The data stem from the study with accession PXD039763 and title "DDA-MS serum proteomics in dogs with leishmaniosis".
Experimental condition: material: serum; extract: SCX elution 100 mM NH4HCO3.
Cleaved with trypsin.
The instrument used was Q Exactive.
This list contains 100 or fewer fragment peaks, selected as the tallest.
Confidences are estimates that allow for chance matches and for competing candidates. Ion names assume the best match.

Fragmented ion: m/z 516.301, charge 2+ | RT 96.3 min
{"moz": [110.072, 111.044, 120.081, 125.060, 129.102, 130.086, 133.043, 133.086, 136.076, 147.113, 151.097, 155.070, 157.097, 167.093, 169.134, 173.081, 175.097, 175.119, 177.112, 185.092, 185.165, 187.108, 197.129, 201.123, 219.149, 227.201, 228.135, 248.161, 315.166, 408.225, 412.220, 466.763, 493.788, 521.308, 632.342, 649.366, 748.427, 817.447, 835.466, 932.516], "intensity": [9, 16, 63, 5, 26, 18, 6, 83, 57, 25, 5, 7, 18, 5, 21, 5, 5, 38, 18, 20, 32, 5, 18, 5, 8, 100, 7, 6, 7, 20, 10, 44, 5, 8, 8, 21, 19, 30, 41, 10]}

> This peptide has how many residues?
Residues: 9.

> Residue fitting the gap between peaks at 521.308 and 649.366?
The observed gap, 128.058, agrees with the residue mass of glutamine (Q), 128.059.

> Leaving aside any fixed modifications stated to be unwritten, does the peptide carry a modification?
None.

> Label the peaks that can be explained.
- 120.081: imm F
- 129.102: y1-H2O
- 130.086: y1-NH3
- 147.113: y1
- 157.097: int(PS-CO)
- 169.134: a2
- 185.092: int(PS)
- 187.108: int(SV)
- 197.129: b2
- 228.135: int(VQ)
- 315.166: int(SVQ)
- 408.225: y3
- 412.220: int(PSVQ)
- 466.763: y8++
- 521.308: y4
- 632.342: y5-NH3
- 649.366: y5
- 835.466: y7
- 932.516: y8

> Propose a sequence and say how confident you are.
VPSVQINFK - 99%

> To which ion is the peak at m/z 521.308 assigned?
The ion at m/z 521.308 is y4, corresponding to the last 4 residues (INFK), charge 1+.

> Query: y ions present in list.
y1, y3, y4, y5, y7 and y8.

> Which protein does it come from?
Apolipoprotein B (APOB, A0A8I3S4D1), residues 2621 to 2629.